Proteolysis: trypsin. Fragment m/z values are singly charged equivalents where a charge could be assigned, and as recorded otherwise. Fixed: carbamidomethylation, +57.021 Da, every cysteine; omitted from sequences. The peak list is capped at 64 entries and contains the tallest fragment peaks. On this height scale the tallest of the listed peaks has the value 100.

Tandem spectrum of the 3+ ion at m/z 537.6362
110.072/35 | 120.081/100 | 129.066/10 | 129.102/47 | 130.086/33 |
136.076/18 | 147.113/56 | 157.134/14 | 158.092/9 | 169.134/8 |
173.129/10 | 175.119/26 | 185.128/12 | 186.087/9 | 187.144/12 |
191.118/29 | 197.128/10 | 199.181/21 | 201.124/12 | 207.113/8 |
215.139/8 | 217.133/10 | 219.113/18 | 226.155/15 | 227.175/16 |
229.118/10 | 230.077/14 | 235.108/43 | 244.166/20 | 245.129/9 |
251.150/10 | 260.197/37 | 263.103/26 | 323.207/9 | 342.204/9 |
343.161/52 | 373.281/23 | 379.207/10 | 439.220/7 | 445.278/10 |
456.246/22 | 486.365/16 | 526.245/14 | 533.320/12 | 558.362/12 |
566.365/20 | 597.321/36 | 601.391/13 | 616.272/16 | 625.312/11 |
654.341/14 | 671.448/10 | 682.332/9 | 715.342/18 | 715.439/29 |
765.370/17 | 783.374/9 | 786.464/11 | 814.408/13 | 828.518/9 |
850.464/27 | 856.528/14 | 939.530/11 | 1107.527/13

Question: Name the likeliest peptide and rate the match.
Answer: GALHM[Oxidation]VGTLNDILIK (confident)

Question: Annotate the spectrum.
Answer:
* 147.113 = y1
* 260.197 = y2
* 373.281 = y3
* 187.144 = y3(2+)
* 486.365 = y4
* 601.391 = y5
* 715.439 = y6
* 828.518 = y7
* 129.066 = b2
* 379.207 = b4
* 526.245 = b5
* 625.312 = b6
* 682.332 = b7
* 783.374 = b8
* 129.102 = y1-H2O
* 130.086 = y1-NH3
* 765.370 = b8-H2O
* 1107.527 = b11-H2O
* 597.321 = a6
* 654.341 = a7
* 342.204 = internal DIL
* 343.161 = internal LND
* 456.246 = internal LNDI
* 110.072 = Imm-H

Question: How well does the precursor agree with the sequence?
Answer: m/z (calc) = 537.6360; error = +0.4 ppm.

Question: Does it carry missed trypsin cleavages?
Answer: No missed sites.